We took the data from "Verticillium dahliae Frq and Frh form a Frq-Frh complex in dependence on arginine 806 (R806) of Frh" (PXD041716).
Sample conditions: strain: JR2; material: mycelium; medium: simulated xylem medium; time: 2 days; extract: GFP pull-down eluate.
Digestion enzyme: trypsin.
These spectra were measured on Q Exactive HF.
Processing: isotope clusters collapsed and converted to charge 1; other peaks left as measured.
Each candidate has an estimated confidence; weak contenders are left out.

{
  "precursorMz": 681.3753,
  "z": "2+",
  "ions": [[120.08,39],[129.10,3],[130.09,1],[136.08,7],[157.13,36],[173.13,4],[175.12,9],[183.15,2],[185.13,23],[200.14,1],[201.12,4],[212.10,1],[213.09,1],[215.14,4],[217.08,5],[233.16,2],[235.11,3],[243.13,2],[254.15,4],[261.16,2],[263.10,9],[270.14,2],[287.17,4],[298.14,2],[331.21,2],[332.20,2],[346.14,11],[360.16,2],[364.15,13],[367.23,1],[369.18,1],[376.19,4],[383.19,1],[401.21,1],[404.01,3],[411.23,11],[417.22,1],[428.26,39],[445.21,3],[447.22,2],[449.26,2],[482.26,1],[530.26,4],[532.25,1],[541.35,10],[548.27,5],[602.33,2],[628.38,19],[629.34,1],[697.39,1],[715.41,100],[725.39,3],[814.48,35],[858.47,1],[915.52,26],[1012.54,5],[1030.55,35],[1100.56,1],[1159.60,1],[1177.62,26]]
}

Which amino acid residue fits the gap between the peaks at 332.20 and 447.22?
The two peaks differ by 115.02; this matches aspartate (D), residue mass 115.03.

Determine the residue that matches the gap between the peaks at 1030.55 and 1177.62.
A gap of 147.07 fits phenylalanine (F), residue mass 147.07.

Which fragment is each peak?
175.12 y1 +R; 331.21 y3 +GV; 428.26 y4 +P; 541.35 y5 +L; 628.38 y6 +S; 715.41 y7 +S; 814.48 y8 +V; 915.52 y9 +T; 1030.55 y10 +D; 1177.62 y11 +F; 185.13 b2 +AL; 332.20 b3 +F; 447.22 b4 +D; 548.27 b5 +T; 411.23 y4-NH3; 697.39 y7-H2O; 449.26 y9-H2O++; 1012.54 y10-H2O; 530.26 b5-H2O; 157.13 a2; 173.13 internal-TV-CO; 201.12 internal-TV; 217.08 internal-DT; 233.16 internal-LF-CO; 235.11 internal-FD-CO; 254.15 internal-PGV; 261.16 internal-LF; 263.10 internal-FD; 346.14 internal-FDT-H2O; 364.15 internal-FDT; 367.23 internal-LPGV; 376.19 internal-LFD; 120.08 Imm-F

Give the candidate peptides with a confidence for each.
ALFDTVSSLPGVR (99%)

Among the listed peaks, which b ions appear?
b2, b3, b4 and b5.